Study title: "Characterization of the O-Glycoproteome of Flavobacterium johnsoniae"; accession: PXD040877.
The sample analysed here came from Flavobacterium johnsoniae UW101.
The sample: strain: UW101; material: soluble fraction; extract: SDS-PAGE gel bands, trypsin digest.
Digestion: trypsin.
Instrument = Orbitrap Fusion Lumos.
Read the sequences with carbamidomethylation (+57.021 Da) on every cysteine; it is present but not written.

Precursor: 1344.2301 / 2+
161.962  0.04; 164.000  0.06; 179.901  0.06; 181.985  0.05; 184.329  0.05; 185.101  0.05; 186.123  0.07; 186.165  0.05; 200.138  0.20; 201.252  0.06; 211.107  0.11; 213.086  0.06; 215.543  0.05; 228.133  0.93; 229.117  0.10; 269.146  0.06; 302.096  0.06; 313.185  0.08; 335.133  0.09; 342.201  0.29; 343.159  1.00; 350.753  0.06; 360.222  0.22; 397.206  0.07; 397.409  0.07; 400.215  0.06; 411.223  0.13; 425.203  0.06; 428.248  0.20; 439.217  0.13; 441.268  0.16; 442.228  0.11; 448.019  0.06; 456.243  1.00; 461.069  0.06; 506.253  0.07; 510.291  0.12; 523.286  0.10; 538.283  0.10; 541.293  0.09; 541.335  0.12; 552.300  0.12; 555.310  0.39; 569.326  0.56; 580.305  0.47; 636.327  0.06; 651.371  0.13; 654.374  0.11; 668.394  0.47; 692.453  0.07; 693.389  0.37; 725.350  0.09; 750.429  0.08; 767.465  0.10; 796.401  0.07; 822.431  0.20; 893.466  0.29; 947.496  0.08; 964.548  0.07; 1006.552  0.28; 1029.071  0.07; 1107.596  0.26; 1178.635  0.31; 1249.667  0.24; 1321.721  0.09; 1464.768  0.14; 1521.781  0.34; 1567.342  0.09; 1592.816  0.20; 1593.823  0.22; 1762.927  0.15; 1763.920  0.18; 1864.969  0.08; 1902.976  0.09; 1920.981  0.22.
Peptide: NLDIIVVGTGLAGGSAAATLAELGYNVK
Confidence in the match: 0.99
Mods: none
Elemental formula: C119H199N31O39
Theoretical neutral mass: 2686.4541 Da
Matched intensity: 77%
Measured neutral mass: 2686.446 Da
Order taken from the database: N1-L2, G8-T9, G10-L11, G14-A16, N26-K28
Peak labels: 200.138 (a2), 211.107 (b2-NH3), 228.133 (b2), 229.117 (internal-LD), 335.133 (internal-GYN), 342.201 (internal-LDI), 343.159 (b3), 360.222 (y3), 428.248 (a4), 439.217 (b4-NH3), 441.268 (internal-DIIV), 456.243 (b4), 506.253 (y4-NH3), 523.286 (y4), 541.335 (a5), 552.300 (b5-NH3), 569.326 (b5), 580.305 (y5), 651.371 (b6-NH3), 668.394 (b6), 693.389 (y6), 750.429 (b7-NH3), 767.465 (b7), 822.431 (y7), 893.466 (y8), 964.548 (b10-H2O), 1006.552 (y9), 1107.596 (y10), 1178.635 (y11), 1249.667 (y12), 1464.768 (y15), 1521.781 (y16), 1592.816 (y17), 1593.823 (y17 isotope), 1762.927 (y19), 1763.920 (y19 isotope), 1902.976 (y21-H2O), 1920.981 (y21)